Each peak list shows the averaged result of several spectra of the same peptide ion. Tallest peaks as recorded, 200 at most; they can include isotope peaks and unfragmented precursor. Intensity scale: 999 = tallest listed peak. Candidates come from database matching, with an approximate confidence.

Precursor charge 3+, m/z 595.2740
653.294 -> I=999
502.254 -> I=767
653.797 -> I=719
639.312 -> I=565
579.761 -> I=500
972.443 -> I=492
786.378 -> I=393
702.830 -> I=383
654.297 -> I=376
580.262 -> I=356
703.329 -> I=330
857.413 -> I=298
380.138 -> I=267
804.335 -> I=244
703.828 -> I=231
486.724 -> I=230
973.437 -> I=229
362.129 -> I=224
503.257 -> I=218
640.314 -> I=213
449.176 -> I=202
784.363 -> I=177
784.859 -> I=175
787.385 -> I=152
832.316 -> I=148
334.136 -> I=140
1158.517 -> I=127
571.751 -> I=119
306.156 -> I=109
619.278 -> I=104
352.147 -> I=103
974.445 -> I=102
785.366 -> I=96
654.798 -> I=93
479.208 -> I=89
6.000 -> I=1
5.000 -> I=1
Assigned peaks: 502.254 [y4], 639.312 [y5 +H], 786.378 [y6 +F], 857.413 [y7 +A], 972.443 [y8 +D], 486.724 [y8(2+)], 1158.517 [y9 +W], 579.761 [y9(2+)], 653.294 [y10(2+) +F], 702.830 [y11(2+) +V], 784.363 [y12(2+) +Y], 380.138 [b3 +DTY], 479.208 [b4 +V], 362.129 [b3-H2O], 352.147 [a3], 334.136 [internal-DAF], 449.176 [internal-FWD], 503.257 [y4+i], 580.262 [y9(2+)+i], 640.314 [y5+i], 653.797 [y10(2+)+i], 654.297 [y10(2+)+2i], 654.798 [y10(2+)+3i], 703.329 [y11(2+)+i], 703.828 [y11(2+)+2i], 784.859 [y12(2+)+i], 785.366 [y12(2+)+2i], 787.385 [y6+i], 973.437 [y8+i], 974.445 [y8+2i]
Likeliest peptide: DTYVFWDAFHPTER
Probability: 99%
Calculated monoisotopic mass: 1782.8002 Da; Backbone bonds with an ion: 9 of 13; Order not fixed by the main ion series: D1-T2, P11-R14

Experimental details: Species of origin: Zea mays. For these spectra the fragmentation method was CID.